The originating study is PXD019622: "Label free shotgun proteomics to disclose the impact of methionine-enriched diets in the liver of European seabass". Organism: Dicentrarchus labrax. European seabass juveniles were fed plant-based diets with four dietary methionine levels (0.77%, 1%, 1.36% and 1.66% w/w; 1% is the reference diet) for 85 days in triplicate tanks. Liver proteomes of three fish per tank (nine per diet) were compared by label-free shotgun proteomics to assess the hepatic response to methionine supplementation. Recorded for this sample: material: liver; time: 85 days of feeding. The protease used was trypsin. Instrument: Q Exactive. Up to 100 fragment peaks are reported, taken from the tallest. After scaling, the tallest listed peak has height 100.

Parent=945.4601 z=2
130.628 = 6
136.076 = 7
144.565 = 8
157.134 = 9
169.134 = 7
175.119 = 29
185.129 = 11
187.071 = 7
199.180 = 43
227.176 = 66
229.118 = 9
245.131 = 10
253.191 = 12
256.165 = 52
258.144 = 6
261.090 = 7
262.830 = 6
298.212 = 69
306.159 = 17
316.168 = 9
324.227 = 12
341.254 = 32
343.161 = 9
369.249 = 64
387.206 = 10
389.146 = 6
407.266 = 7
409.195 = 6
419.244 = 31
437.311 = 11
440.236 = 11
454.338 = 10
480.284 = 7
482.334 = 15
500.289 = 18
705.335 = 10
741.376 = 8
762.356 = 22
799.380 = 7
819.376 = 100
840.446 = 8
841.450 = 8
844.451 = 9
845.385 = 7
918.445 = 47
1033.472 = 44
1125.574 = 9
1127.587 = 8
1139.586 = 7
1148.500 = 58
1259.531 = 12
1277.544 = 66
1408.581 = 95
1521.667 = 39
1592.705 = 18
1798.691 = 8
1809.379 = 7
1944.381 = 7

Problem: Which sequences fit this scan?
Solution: LLAALMEDDVGGGNDLMR
Probability: 99%

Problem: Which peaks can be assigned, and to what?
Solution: 819.376 [y8+] | 1408.581 [y13+] | 298.212 [b3+] | 227.176 [b2+] | 1277.544 [y12+] | 369.249 [b4+] | 1148.500 [y11+] | 256.165 [int(LAA)] | 918.445 [y9+] | 1033.472 [y10+] | 199.180 [a2+] | 1521.667 [y14+] | 341.254 [a4+] | 419.244 [y3+] | 175.119 [y1+] | 762.356 [y7+] | 1592.705 [y15+] | 306.159 [y2+] | 482.334 [b5+] | 1259.531 [y12-H2O+] | 185.129 [int(LA)] | 705.335 [y6+] | 387.206 [int(AALM)] | 245.131 [int(LM)] | 454.338 [a5+] | 157.134 [int(LA-CO)] | 229.118 [int(DL)] | 343.161 [int(NDL)] | 316.168 [int(ALM)] | 261.090 [int(ME)]

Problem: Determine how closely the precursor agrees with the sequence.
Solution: Error +1.8 ppm vs. calculated m/z 945.4584.

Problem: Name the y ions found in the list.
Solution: y1, y2, y3, y6, y7, y8, y9, y10, y11, y12, y13, y14 and y15.

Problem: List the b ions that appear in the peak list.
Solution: b2, b3, b4 and b5.